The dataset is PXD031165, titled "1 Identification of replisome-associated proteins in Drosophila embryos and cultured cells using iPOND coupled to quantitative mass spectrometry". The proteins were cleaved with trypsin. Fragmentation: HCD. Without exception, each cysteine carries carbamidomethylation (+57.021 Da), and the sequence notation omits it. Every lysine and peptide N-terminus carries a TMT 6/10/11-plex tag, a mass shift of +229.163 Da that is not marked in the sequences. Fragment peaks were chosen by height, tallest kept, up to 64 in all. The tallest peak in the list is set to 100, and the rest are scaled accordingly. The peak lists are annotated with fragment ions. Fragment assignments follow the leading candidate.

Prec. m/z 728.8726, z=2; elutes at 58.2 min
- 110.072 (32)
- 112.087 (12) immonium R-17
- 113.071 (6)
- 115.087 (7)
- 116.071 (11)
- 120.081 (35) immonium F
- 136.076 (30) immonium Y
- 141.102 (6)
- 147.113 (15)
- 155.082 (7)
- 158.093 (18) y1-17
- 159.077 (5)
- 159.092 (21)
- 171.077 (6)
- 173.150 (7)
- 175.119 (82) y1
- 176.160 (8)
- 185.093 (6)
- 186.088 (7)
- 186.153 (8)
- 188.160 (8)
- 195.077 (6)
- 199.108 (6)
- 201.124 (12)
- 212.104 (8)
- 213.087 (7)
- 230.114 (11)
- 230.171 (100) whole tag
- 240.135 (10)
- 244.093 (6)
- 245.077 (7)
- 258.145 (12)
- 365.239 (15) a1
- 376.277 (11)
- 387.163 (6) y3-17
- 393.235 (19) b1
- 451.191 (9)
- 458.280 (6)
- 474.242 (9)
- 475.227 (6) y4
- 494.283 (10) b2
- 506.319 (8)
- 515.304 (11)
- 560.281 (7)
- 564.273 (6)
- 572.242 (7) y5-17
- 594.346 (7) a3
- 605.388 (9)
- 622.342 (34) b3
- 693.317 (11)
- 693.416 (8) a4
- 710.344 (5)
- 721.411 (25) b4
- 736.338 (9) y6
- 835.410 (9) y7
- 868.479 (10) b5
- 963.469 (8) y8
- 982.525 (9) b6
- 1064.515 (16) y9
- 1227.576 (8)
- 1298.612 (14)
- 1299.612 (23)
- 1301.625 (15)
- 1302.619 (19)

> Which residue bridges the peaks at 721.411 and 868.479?
The spacing comes out at 147.068. That corresponds to phenylalanine (F), residue mass 147.068.

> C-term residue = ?
Arginine [R].

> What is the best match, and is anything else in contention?
YTQVFNANDR, 99%

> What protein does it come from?
Dynamin associated protein 160, isoform D (Dap160, M9ND00), residues 195 to 204.